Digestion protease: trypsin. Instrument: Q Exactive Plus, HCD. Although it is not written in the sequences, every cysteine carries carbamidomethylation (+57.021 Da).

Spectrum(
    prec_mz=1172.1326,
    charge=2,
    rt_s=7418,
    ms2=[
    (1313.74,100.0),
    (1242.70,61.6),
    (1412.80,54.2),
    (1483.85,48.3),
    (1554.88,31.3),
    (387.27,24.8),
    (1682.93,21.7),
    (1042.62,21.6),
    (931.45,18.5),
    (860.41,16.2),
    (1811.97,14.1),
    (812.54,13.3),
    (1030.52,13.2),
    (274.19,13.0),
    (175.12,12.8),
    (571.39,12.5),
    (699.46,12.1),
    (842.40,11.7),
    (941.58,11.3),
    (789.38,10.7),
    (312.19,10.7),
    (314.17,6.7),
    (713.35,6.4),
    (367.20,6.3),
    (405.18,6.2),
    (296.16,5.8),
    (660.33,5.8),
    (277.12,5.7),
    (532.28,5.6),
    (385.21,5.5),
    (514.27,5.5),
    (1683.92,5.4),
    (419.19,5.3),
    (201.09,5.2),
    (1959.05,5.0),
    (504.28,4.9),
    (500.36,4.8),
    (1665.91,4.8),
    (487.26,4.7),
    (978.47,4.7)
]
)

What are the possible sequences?
EALAFEQAAVAAETELQALLVR
Probability: 0.99
Runners-up: none close

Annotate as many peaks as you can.
175.12 y1
274.19 y2
387.27 y3
500.36 y4
571.39 y5
699.46 y6
812.54 y7
941.58 y8
1042.62 y9
1242.70 y11
1313.74 y12
1412.80 y13
1483.85 y14
1554.88 y15
1682.93 y16
1811.97 y17
1959.05 y18
201.09 b2
314.17 b3
385.21 b4
532.28 b5
789.38 b7
860.41 b8
931.45 b9
1030.52 b10
1665.91 y16-NH3
296.16 b3-H2O
367.20 b4-H2O
514.27 b5-H2O
842.40 b8-H2O
504.28 a5
277.12 internal FE
405.18 internal FEQ

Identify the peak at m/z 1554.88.
The peak at m/z 1554.88 comes from y15, that is, the last 15 residues (AAVAAETELQALLVR), charge 1+.